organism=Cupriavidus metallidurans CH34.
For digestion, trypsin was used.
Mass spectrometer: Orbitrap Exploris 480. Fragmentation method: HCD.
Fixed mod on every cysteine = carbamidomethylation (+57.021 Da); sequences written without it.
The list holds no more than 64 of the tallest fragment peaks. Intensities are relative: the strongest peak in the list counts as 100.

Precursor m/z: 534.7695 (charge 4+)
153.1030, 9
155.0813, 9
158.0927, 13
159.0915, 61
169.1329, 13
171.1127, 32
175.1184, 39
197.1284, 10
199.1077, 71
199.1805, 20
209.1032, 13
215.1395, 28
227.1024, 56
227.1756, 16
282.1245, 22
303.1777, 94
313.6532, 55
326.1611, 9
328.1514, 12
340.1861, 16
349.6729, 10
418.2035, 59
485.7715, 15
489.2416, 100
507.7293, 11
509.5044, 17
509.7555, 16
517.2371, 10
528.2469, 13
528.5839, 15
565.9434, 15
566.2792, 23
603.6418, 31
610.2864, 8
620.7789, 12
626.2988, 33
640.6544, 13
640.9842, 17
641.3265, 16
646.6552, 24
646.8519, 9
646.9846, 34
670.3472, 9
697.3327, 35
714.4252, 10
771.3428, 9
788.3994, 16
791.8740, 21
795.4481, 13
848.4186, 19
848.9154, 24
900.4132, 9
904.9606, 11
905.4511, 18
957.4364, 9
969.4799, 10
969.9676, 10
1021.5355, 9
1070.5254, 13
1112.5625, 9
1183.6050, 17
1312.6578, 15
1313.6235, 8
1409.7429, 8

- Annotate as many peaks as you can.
  175.12 y1 | 303.18 y3 | 418.20 y4 | 489.24 y5 | 626.30 y6 | 313.65 y6^2 | 697.33 y7 | 507.73 y9^2 | 620.78 y11^2 | 791.87 y13^2 | 528.25 y13^3 | 848.42 y14^2 | 565.94 y14^3 | 904.96 y15^2 | 603.64 y15^3 | 969.48 y16^2 | 646.66 y16^3 | 509.50 y17^4 | 199.11 b2 | 328.15 b3 | 158.09 y1-NH3 | 171.11 a2 | 199.18 internal LL-CO | 209.10 internal AH | 227.10 internal PE | 227.18 internal LL | 340.19 internal PEL | 795.45 internal PELLWR | 159.09 W immonium | 509.76 y17^4 iso1 | 528.58 y13^3 iso1 | 566.28 y14^3 iso1 | 646.98 y16^3 iso1 | 848.92 y14^2 iso1

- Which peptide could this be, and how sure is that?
  TPELLWRPEWMAHAN(+0.98)GAR
Estimated confidence: highly likely